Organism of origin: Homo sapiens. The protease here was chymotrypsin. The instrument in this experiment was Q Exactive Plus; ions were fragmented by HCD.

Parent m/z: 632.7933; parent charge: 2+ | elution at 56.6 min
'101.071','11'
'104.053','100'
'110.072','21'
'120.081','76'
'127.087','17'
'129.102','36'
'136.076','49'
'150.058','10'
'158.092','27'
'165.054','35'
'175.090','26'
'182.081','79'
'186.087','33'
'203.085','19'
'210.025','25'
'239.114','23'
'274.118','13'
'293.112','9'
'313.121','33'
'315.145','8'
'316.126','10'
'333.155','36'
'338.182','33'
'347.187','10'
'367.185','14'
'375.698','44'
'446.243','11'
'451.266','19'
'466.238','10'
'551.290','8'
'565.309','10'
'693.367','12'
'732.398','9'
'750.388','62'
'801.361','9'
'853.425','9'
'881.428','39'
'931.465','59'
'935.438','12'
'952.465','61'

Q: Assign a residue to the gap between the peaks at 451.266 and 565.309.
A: The spacing of 114.043 matches asparagine (N), whose residue mass is 114.043.

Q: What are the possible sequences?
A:
1) THVINQGMAMY: high, 99%

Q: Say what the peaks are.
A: imm. Q 101.071 | imm. M 104.053 | imm. H 110.072 | imm. Y 136.076 | int(QG-CO) 158.092 | int(MA-CO) 175.090 | y(1) 182.081 | int(QG) 186.087 | int(MA) 203.085 | b(2) 239.114 | y(2) 313.121 | b(3) 338.182 | b(6)++ 347.187 | b(7)-NH3++ 367.185 | b(7)++ 375.698 | b(4) 451.266 | b(5) 565.309 | b(6) 693.367 | b(7) 750.388 | b(8) 881.428 | b(9)-NH3 935.438 | b(9) 952.465

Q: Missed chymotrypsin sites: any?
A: No missed cleavages.

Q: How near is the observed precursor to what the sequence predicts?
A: A theoretical m/z of 632.7943 puts the error at -1.6 ppm.

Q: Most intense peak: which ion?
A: m/z 104.053, ion imm. M, the immonium ion of methionine.

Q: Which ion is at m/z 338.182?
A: Peak at m/z 338.182, assigned b(3): the first 3 residues (THV), charge 1+.